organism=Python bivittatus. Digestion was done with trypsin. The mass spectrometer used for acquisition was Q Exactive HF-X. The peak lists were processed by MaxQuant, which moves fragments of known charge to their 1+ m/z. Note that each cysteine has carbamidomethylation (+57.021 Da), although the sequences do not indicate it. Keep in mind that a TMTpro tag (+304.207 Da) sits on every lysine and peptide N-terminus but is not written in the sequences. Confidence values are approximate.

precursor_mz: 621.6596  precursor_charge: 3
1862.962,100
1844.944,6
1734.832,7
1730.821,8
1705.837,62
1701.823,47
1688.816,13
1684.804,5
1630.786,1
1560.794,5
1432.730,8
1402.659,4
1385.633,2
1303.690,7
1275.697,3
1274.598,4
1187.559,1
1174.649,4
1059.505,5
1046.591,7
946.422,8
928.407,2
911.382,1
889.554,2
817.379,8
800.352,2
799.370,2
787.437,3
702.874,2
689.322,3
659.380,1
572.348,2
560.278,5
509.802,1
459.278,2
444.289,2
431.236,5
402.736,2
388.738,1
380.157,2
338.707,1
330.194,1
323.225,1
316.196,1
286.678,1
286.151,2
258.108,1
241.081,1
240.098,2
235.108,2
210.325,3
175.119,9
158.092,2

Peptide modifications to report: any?
None to report.

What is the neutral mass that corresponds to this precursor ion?
The neutral mass is 1861.957 Da, from (m/z − 1.00728) × 3.

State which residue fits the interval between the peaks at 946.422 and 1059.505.
The interval measures 113.083 and matches leucine or isoleucine (L/I), residue mass 113.084.

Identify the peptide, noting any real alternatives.
RQSQLEQEEQQR (almost certain, 99%)

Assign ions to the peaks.
158.092 y1-NH3
175.119 y1
286.151 y2-NH3
286.678 b2-NH3(2+)
330.194 b3-NH3(2+)
338.707 b3(2+)
402.736 b4(2+)
431.236 y3
459.278 b5(2+)
560.278 y4
572.348 b2-NH3
659.380 b3-NH3
689.322 y5
787.437 b4-NH3
799.370 y6-H2O
800.352 y6-NH3
817.379 y6
928.407 y7-H2O
946.422 y7
1046.591 b6
1059.505 y8
1174.649 b7
1187.559 y9
1274.598 y10
1275.697 a8
1303.690 b8
1385.633 y11-NH3
1402.659 y11
1432.730 b9
1560.794 b10
1862.962 p

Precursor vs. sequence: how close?
The calculated m/z is 621.6595, so the error is +0.1 ppm.

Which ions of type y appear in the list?
y1, y3, y4, y5, y6, y7, y8, y9, y10 and y11.

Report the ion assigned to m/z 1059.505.
mz=1059.505; ion=y8; description=the last 8 residues (LEQEEQQR), charge 1+

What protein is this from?
Mitochondrial import inner membrane translocase subunit TIM50 (TIMM50, A0A9F2QYU3), residues 276 to 287.